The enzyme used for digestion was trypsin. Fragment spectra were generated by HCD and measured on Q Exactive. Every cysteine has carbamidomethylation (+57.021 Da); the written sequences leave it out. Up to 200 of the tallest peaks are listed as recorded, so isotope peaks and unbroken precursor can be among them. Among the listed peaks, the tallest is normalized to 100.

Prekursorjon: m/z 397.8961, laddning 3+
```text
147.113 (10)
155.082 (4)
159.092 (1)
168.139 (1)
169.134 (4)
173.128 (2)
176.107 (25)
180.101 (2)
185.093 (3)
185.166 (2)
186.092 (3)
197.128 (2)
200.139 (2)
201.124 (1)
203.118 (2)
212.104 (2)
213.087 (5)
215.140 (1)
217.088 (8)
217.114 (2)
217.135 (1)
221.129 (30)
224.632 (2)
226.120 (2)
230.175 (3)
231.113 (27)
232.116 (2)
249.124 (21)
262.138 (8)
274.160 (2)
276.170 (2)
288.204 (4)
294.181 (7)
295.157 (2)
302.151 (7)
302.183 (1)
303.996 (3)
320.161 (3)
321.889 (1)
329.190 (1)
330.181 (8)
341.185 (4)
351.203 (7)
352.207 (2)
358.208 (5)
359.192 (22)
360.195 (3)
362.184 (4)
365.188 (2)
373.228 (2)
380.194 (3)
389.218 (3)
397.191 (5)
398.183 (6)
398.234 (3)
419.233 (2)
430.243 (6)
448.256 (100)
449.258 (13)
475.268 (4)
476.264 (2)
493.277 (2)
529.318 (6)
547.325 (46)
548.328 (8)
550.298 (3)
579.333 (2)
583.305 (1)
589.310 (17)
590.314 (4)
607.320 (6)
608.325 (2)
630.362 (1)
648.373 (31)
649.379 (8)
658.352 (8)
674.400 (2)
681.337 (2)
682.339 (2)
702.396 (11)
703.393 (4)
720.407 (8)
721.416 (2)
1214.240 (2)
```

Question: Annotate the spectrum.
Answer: 147.113 y1 +K, 262.138 y2 +N(+0.98), 359.192 y3 +P, 180.101 y3^2, 475.268 y8^2, 380.194 b3 +ELH, 493.277 b4 +I, 607.320 b5 +N, 720.407 b6 +L, 341.185 y3-18, 362.184 b3-18, 589.310 b5-18, 295.157 b5-18^2, 702.396 b6-18, 215.140 a2, 360.195 y3 M+1, 590.314 b5-18 M+1, 608.325 b5 M+1, 703.393 b6-18 M+1, 721.416 b6 M+1

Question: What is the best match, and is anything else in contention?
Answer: ELHINLIPN(+0.98)K (prob. 0.98)

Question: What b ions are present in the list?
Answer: b3, b4, b5 and b6.